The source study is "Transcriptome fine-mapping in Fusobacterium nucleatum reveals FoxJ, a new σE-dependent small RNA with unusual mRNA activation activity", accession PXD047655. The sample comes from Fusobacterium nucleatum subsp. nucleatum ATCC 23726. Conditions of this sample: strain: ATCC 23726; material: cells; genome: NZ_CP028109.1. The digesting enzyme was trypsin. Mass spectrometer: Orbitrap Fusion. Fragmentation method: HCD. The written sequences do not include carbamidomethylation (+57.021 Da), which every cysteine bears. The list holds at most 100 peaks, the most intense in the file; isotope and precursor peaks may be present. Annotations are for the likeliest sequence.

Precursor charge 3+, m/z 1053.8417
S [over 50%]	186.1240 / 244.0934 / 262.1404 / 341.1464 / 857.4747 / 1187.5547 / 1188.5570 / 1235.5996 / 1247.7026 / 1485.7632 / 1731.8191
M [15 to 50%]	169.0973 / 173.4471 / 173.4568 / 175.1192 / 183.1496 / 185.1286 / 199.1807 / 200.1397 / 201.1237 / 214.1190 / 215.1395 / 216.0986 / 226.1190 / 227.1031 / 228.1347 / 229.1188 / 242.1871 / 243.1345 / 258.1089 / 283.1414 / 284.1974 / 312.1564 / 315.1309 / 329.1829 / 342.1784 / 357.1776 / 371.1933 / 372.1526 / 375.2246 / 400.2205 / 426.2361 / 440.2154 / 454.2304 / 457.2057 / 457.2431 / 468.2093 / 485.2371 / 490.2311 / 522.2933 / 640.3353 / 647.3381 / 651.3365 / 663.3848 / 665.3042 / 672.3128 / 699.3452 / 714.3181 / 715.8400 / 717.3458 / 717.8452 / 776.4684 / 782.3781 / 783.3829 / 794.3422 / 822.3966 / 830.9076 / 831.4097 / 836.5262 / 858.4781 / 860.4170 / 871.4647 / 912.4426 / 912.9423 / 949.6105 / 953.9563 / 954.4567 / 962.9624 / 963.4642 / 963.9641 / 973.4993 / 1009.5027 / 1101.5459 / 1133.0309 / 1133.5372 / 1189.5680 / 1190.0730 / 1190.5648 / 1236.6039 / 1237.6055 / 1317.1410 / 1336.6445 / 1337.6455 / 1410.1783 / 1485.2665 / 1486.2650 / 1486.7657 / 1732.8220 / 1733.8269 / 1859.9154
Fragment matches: 262.1404 [y2 +DK], 375.2246 [y3 +L], 522.2933 [y4 +F], 651.3365 [y5 +E], 782.3781 [y6 +M], 1009.5027 [y8 +NI], 1235.5996 [y10 +PE], 1336.6445 [y11 +T], 214.1190 [b2 +NV], 342.1784 [b3 +Q], 457.2057 [b4 +D], 665.3042 [b6 +AH], 794.3422 [b7 +E], 717.3458 [b13^2], 830.9076 [b15^2 +IN], 912.4426 [b16^2 +Y], 962.9624 [b17^2 +T], 1133.0309 [b20^2 +PEN], 822.3966 [b15-NH3^2], 953.9563 [b17-H2O^2], 954.4567 [b17-NH3^2], 186.1240 [a2], 315.1309 [int QDA], 341.1464 [int PEN], 357.1776 [int ENI], 454.2304 [int PENI], 714.3181 [int PENIME], 717.8452 [b13^2+i], 783.3829 [y6+i], 831.4097 [b15^2+i], 912.9423 [b16^2+i], 963.4642 [b17^2+i], 963.9641 [b17^2+2i], 1133.5372 [b20^2+i], 1236.6039 [y10+i], 1237.6055 [y10+2i], 1337.6455 [y11+i]
ID: NVQDAHEGIRPTDINYTPENIMEFLDK
Est. probability: 99%
Mods: none | Formula: C137H211N37O47S | Calculated monoisotopic mass: 3158.4979 Da | Bonds covered: 16 of 26 | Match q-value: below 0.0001 | Order not shown by the fragments: N1-V2, A5-H6, G8-D13, I14-N15, P18-E19, D26-K27